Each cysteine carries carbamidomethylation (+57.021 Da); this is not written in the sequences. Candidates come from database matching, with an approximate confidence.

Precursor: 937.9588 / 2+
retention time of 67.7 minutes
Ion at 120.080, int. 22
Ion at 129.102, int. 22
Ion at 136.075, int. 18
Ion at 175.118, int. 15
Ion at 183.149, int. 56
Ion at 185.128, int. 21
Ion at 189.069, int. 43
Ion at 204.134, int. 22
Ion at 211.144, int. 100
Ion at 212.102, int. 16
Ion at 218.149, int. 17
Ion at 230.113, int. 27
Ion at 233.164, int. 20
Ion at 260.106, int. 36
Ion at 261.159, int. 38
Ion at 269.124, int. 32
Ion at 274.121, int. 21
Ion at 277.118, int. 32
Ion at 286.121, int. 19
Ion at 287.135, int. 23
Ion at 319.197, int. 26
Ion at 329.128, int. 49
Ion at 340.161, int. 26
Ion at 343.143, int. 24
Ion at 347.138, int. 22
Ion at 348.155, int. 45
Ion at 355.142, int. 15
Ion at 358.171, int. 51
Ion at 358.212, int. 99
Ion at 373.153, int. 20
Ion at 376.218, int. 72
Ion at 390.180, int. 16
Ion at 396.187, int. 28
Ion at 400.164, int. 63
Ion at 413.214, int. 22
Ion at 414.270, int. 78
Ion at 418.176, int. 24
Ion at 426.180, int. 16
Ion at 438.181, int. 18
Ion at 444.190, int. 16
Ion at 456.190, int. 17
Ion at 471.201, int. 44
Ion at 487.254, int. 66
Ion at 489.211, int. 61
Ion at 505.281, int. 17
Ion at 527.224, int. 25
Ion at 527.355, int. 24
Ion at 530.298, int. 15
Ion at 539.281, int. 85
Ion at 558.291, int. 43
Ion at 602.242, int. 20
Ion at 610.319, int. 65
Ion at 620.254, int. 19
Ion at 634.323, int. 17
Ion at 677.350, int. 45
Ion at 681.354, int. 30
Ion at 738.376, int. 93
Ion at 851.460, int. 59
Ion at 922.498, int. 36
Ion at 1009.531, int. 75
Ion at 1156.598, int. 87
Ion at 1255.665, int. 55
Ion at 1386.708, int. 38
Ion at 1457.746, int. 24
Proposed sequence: MGASAAMVFSALGAAYGTAK
Assignment confidence: very strong
Formula: C82H131N21O25S2; Precursor mass error: -1.9 ppm; Share of listed intensity explained: 60%; Organism: Homo sapiens; Observed mass: 1873.903 Da; Order not shown by the fragments: M1-G2, A19-K20
Peak annotations:
Ion at 120.080, int. 22 immonium F
Ion at 129.102, int. 22 y1-H2O
Ion at 136.075, int. 18 immonium Y
Ion at 175.118, int. 15 ?
Ion at 183.149, int. 56 ?
Ion at 185.128, int. 21 internal AL
Ion at 189.069, int. 43 b2
Ion at 204.134, int. 22 ?
Ion at 211.144, int. 100 ?
Ion at 212.102, int. 16 internal ASA-H2O
Ion at 218.149, int. 17 y2
Ion at 230.113, int. 27 internal ASA
Ion at 233.164, int. 20 ?
Ion at 260.106, int. 36 b3
Ion at 261.159, int. 38 ?
Ion at 269.124, int. 32 ?
Ion at 274.121, int. 21 internal AAM
Ion at 277.118, int. 32 ?
Ion at 286.121, int. 19 ?
Ion at 287.135, int. 23 internal GASA
Ion at 319.197, int. 26 y3
Ion at 329.128, int. 49 b4-H2O
Ion at 340.161, int. 26 ?
Ion at 343.143, int. 24 ?
Ion at 347.138, int. 22 b4
Ion at 348.155, int. 45 ?
Ion at 355.142, int. 15 ?
Ion at 358.171, int. 51 ?
Ion at 358.212, int. 99 y4-H2O
Ion at 373.153, int. 20 ?
Ion at 376.218, int. 72 y4
Ion at 390.180, int. 16 a5
Ion at 396.187, int. 28 ?
Ion at 400.164, int. 63 b5-H2O
Ion at 413.214, int. 22 ?
Ion at 414.270, int. 78 ?
Ion at 418.176, int. 24 b5
Ion at 426.180, int. 16 ?
Ion at 438.181, int. 18 ?
Ion at 444.190, int. 16 ?
Ion at 456.190, int. 17 ?
Ion at 471.201, int. 44 b6-H2O
Ion at 487.254, int. 66 ?
Ion at 489.211, int. 61 b6
Ion at 505.281, int. 17 ?
Ion at 527.224, int. 25 ?
Ion at 527.355, int. 24 ?
Ion at 530.298, int. 15 ?
Ion at 539.281, int. 85 y5
Ion at 558.291, int. 43 ?
Ion at 602.242, int. 20 b7-H2O
Ion at 610.319, int. 65 y6
Ion at 620.254, int. 19 b7
Ion at 634.323, int. 17 ?
Ion at 677.350, int. 45 ?
Ion at 681.354, int. 30 y7
Ion at 738.376, int. 93 y8
Ion at 851.460, int. 59 y9
Ion at 922.498, int. 36 y10
Ion at 1009.531, int. 75 y11
Ion at 1156.598, int. 87 y12
Ion at 1255.665, int. 55 y13
Ion at 1386.708, int. 38 y14
Ion at 1457.746, int. 24 y15

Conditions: This one is from Homo sapiens. Recorded for this sample: clinical group: histologically normal; time: adult; material: monocytes; extract: basic reversed-phase peptide fractionation; method: basic reversed-phase fractionation, LTQ Orbitrap Elite; fraction: 06. The fragmentation method was HCD.